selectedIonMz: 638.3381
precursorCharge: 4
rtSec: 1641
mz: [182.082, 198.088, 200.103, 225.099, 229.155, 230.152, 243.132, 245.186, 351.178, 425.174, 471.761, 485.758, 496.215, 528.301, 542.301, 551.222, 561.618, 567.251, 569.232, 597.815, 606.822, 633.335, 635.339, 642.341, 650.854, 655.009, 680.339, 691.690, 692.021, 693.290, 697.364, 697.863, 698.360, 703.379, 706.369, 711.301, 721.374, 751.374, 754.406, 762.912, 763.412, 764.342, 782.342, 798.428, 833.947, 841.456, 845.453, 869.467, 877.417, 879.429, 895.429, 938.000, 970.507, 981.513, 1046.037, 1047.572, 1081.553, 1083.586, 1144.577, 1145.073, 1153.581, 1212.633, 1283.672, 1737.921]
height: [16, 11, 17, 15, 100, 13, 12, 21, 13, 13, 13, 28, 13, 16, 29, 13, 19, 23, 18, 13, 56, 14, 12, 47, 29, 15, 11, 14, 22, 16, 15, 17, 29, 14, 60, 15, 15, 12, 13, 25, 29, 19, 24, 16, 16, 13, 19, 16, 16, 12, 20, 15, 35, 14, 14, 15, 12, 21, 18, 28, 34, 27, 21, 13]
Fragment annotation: [(245.19, "y(2)"), (841.46, "b(8)"), (970.51, "b(9)"), (485.76, "b(9)++"), (1083.59, "b(10)"), (542.30, "b(10)++"), (1212.63, "b(11)"), (606.82, "b(11)++"), (1283.67, "b(12)"), (642.34, "b(12)++"), (706.37, "b(13)++"), (762.91, "b(14)++"), (798.43, "b(15)++"), (833.95, "b(16)++"), (1737.92, "b(17)"), (869.47, "b(17)++"), (938.00, "b(18)++"), (981.51, "b(19)++"), (1046.04, "b(20)++"), (1081.55, "b(21)++"), (721.37, "b(21)+++"), (1153.58, "b(23)++"), (597.82, "b(11)-H2O++"), (633.34, "b(12)-H2O++"), (697.36, "b(13)-H2O++"), (697.86, "b(13)-NH3++"), (754.41, "b(14)-NH3++"), (1144.58, "b(23)-H2O++"), (1145.07, "b(23)-NH3++"), (200.10, "internal AQ"), (225.10, "internal HS"), (230.15, "internal TK"), (243.13, "internal EL"), (351.18, "internal AAAH"), (763.41, "b(14)++ isotope")]
Rank 1: AATKQRNAELEAQLAAAHSEASGLL
Est. probability: 0.99
Alternative assignments: none
Chemical formula: C107H180N34O38
Calculated monoisotopic mass: 2549.3198 Da
Error: +1.4 ppm
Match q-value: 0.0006
Protein match: Putative Outer membrane protein, OmpA/MotB family (NITMOv2_0198, A0A0K2G6R5)
Species: Nitrospira moscoviensis
Neutral mass: 2549.323 Da
Order taken from the database: A1-A8, S22-G23

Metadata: Species sampled: Nitrospira moscoviensis. Recorded for this sample: strain: M-1; genome: NZ_CP011801.1; material: cells; medium: NOB mineral salts medium with nitrite; setting: membrane bioreactor, steady state; extract: membrane protein fraction (DDM solubilised). The digest was prepared with chymotrypsin. Spectra were acquired on Q Exactive.